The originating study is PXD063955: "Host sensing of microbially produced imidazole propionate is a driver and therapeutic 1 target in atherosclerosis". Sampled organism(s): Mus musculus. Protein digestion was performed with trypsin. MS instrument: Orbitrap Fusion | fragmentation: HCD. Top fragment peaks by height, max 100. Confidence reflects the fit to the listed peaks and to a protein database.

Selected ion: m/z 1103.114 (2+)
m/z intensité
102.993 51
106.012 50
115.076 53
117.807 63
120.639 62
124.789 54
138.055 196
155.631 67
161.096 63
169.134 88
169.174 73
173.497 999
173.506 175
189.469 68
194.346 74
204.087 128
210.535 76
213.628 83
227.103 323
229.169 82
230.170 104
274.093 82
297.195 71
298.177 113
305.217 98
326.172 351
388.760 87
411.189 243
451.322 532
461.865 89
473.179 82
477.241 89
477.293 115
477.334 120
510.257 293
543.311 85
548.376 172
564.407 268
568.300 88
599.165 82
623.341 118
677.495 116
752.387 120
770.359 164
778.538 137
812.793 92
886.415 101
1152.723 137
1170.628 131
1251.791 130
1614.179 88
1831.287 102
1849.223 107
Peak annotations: y1 +K[TMTpro] = 451.322; y2 +L = 564.407; y3 +L = 677.495; y4 +T = 778.538; y8 = 1152.723; y9 +V = 1251.791; b4 = 411.189; b5 +V = 510.257; b6 +L = 623.341; b7 +E = 752.387; int(PEV) = 326.172; int(PEVLE) = 568.300; intact tag = 305.217
Top candidate: [Acetyl]-AAPEVLESDVSSSITLLK[TMTpro]
Chance of being right: 0.99
Could also be: none found
Modified residues: acetylation on the N-terminus and a TMTpro tag on K18 | Chemical formula: C91[13C]7H166N20[15N]2O34 | Matched intensity: 35% | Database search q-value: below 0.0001 | Species: Mus musculus | Measured neutral mass: 2204.213 Da | Residues whose order the peaks leave open: A1-E4, S8-D9, S11-I14